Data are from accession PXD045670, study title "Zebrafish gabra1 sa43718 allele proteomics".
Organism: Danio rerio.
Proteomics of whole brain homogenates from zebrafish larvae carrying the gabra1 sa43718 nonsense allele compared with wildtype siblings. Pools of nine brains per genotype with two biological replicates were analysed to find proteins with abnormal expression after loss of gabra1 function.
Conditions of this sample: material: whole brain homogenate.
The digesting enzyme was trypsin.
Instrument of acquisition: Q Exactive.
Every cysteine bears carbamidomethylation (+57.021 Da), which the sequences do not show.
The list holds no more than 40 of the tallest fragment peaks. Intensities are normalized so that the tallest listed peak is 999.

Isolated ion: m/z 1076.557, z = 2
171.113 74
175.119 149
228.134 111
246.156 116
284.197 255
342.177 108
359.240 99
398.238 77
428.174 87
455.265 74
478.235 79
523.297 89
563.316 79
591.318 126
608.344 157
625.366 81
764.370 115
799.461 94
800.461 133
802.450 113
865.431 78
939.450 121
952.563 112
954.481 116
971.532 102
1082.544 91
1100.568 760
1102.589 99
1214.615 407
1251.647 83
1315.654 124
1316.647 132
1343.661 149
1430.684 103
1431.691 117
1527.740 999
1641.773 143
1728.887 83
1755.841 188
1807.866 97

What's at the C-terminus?
The residue is arginine (R).

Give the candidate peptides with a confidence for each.
LGLINNPSENPSNENSLIAR
Confidence: very high

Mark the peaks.
171.11 is b2+ | 175.12 is y1+ | 228.13 is internal-IN | 246.16 is y2+ | 284.20 is b3+ | 342.18 is internal-INN | 359.24 is y3+ | 398.24 is internal-GLIN | 455.27 is internal-LINN | 608.34 is b6-NH3+ | 625.37 is b6+ | 764.37 is y14++ | 802.45 is y7+ | 1100.57 is y10+ | 1214.62 is y11+ | 1343.66 is y12+ | 1430.68 is y13+ | 1431.69 is y13+ M+1 | 1527.74 is y14+ | 1641.77 is y15+ | 1755.84 is y16+